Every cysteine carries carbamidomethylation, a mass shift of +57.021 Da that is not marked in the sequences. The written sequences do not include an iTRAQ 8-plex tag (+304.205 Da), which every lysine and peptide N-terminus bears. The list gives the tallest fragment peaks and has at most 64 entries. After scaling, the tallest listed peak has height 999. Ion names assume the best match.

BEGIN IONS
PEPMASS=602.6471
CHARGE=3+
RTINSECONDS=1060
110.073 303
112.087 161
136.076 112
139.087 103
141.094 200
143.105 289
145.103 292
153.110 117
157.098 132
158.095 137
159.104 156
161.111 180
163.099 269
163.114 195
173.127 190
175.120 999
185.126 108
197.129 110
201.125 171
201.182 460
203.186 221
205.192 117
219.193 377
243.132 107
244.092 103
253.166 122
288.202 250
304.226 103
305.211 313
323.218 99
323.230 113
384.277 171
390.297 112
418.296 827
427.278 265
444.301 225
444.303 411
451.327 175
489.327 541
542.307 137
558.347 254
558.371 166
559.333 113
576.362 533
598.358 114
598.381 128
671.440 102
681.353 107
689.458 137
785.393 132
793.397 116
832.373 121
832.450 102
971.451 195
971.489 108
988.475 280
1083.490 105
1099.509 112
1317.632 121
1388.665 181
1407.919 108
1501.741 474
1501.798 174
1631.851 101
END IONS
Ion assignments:
immonium R-NH3: 112.087
y1-NH3+: 158.095
int SL-CO: 173.127
y1+: 175.120
int SL: 201.125
int LE: 243.132
int EN: 244.092
tag ion: 305.211
a1+: 390.297
b1+: 418.296
y3-NH3+: 427.278
y3+: 444.303
b2+: 489.327
y4-NH3+: 542.307
b3-H2O+: 558.347
y4+: 559.333
b3+: 576.362
b4-H2O+: 671.440
b4+: 689.458
y6-NH3+: 785.393
y8-NH3+: 971.451
y8+: 988.475
y9-H2O+: 1099.509
y11+: 1317.632
y12+: 1388.665
b12+: 1631.851
Proposed peptide: LASLEGENEDLRR, 99%
Mods: only the fixed ones; Calculated mass: 1804.9586 Da; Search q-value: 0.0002; Measured neutral mass: 1804.919 Da; Residues the ladder does not order: G6-E9, L11-R12

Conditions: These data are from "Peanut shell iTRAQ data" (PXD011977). Sample source (organism): Arachis hypogaea. Recorded for this sample: run type: fraction series; material: shell; extract: high-pH reversed-phase peptide fraction; itraq channels: mixed treatment conditions. The protein sample was treated with trypsin for digestion. Mass spectrometer used: TripleTOF 5600.